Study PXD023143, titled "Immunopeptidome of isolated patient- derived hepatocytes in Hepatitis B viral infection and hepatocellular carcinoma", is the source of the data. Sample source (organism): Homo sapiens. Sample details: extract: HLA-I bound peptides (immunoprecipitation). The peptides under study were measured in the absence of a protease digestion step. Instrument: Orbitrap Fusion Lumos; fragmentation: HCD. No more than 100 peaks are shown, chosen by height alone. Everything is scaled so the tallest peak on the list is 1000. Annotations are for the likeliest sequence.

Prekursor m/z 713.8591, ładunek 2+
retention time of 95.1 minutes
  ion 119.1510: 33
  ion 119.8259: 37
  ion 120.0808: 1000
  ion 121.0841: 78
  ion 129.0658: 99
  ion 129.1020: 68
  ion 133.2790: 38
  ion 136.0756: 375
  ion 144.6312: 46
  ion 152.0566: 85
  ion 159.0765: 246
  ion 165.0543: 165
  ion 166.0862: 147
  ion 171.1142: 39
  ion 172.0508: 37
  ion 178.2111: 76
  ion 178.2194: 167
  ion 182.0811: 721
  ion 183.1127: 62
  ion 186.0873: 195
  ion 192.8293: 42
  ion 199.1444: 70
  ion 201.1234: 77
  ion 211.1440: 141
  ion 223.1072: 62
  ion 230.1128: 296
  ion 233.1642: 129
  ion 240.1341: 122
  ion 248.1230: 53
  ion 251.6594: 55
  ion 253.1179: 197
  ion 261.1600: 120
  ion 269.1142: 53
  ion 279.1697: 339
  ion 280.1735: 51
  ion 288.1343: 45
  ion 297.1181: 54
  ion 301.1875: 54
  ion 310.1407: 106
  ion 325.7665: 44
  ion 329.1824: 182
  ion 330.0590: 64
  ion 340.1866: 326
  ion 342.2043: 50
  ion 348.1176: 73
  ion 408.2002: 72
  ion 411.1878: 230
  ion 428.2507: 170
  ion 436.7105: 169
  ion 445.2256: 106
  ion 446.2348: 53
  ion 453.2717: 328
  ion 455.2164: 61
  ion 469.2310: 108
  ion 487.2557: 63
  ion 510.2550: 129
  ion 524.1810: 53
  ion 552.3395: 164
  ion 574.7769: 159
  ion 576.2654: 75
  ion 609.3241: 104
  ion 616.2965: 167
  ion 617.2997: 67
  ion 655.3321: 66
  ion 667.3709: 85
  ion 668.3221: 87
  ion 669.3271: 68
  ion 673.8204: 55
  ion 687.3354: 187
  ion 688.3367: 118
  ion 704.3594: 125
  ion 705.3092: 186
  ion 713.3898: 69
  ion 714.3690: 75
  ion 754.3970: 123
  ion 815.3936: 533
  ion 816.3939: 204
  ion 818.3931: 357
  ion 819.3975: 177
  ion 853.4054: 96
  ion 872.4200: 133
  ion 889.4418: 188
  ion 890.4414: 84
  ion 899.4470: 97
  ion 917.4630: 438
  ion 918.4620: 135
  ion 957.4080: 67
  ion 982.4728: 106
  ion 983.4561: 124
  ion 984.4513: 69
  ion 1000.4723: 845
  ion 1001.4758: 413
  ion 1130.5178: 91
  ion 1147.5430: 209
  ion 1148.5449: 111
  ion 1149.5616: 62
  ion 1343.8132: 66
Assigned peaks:
182.0811 → y1+
253.1179 → y2+
310.1407 → y3+
411.1878 → y4+
510.2550 → y5+
609.3241 → y6+
576.2654 → b5+
705.3092 → b6+
818.3931 → b7+
917.4630 → b8+
348.1176 → b3-H2O+
899.4470 → b8-H2O+
223.1072 → a2+
230.1128 → TGA internal
329.1824 → VTGA internal
340.1866 → PLE internal
342.2043 → ELV internal
453.2717 → PLEL internal
455.2164 → DPLE internal
552.3395 → PLELV internal
136.0756 → imm Y
819.3975 → b7+ isotope
918.4620 → b8+ isotope
Suggested sequence: YSDPLELVVTGAY (confident)
Modifications: none
Monoisotopic mass: 1425.7028 Da
Error: +0.6 ppm
Share of listed intensity explained: 33%
Bond coverage: 8 of 12
Neutral mass: 1425.704 Da
Stretches of unproven order: Y1-L5